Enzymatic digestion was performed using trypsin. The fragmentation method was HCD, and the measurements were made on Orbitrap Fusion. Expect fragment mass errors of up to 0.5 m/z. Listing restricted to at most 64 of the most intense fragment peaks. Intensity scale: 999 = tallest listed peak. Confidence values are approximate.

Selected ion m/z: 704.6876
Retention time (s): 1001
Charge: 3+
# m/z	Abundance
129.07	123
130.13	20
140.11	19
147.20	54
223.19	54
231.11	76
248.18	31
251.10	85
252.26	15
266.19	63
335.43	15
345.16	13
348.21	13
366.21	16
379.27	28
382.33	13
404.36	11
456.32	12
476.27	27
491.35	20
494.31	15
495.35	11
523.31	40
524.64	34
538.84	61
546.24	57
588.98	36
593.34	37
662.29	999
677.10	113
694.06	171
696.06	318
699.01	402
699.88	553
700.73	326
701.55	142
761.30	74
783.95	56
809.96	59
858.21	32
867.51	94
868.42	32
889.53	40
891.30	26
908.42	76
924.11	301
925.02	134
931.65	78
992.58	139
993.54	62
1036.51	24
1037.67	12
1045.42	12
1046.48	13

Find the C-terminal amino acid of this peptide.
Lysine (K).

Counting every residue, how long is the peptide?
18 residues.

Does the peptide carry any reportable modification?
No modifications to list.

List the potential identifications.
KHLDTKENTHFSQPNSTK
Estimated confidence: 0.99

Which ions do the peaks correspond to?
y1-18 (129.07); y1 (147.20); y2-17 (231.11); b2 (266.19); b3 (379.27); b4-18 (476.27); y9^2 (523.31); y5 (546.24); y17^3 (662.29); precursor-18^3 (699.01); y7 (761.30); b13^2 (783.95); y14^2 (809.96); y15^2 (867.51); b15^2 (889.53); y8-17 (891.30); y8 (908.42); y16^2 (924.11); y17^2 (992.58)

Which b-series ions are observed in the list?
b2, b3, b13 and b15.

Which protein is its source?
Fragile X messenger ribonucleoprotein 1 (Fmr1, P35922), residues 354 to 371.

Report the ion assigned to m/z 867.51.
mz=867.51; ion=y15^2; description=the last 15 residues (DTKENTHFSQPNSTK), charge 2+

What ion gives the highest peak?
The peak at m/z 662.29 comes from y17^3, that is, the last 17 residues (HLDTKENTHFSQPNSTK), charge 3+.